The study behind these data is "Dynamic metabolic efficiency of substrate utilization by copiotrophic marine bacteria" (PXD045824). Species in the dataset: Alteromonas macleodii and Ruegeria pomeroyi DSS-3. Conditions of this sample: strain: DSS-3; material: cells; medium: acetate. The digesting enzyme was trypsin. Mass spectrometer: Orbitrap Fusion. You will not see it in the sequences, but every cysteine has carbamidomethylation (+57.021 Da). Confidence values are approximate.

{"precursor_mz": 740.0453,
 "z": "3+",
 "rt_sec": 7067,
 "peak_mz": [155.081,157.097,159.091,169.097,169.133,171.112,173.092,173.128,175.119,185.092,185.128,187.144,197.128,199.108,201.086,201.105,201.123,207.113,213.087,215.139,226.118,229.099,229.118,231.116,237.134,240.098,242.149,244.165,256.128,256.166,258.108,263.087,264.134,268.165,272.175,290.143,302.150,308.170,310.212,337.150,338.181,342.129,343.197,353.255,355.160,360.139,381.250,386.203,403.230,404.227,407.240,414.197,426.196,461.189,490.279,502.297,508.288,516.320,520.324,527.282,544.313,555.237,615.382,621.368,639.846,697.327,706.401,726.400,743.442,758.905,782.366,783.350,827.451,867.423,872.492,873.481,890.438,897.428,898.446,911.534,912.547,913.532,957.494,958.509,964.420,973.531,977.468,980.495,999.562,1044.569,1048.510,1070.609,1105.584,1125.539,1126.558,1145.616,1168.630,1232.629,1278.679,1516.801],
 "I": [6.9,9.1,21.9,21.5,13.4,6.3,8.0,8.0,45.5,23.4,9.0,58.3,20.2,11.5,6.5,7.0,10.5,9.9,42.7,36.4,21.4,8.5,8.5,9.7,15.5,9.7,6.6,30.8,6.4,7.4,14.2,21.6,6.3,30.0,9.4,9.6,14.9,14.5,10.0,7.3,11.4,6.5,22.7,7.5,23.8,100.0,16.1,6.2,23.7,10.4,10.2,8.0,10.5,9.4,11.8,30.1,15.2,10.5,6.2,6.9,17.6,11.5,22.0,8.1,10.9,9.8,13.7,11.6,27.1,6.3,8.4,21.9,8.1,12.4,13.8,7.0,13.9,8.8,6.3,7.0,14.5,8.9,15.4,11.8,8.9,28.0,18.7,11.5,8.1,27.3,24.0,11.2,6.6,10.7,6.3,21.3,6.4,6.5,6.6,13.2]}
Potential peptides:
1. TIQPQEAELDLLAVHVTPDE	firm
Molecular formula: C97H156N24O35
Precursor error: -1.1 ppm
Share of listed intensity explained: 27%
Bonds covered: 9 of 19
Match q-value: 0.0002
Protein: Uncharacterized protein (SPO1805, Q5LSG3)
Taxon: Ruegeria pomeroyi
Residues whose order the peaks leave open: T1-I2, P4-E8, L9-D10, A13-V16, D19-E20
Assignments:
  187.144 a2
  197.128 b2-H2O
  215.139 b2
  263.087 y2
  308.170 int. AVH
  337.150 int. PQE-H2O
  338.181 int. HVT
  342.129 y3-H2O
  343.197 b3
  355.160 int. PQE
  360.139 y3
  407.240 int. AVHV
  426.196 int. PQEA
  461.189 y4
  555.237 int. PQEAE
  867.423 y8
  897.428 b8
  980.495 y9
  1125.539 b10
Probable second peptide in the scan: APVIYPTTNLTATEQLVLDR, charge 3, m/z 739.07; its peaks: b2 169.097, y1 175.119, b3 268.165, y2 290.143, b4 381.250, y3 403.230, y4 502.297, b5 544.313, y5 615.382, y6 743.442, y8 973.531, y9 1044.569, y10 1145.616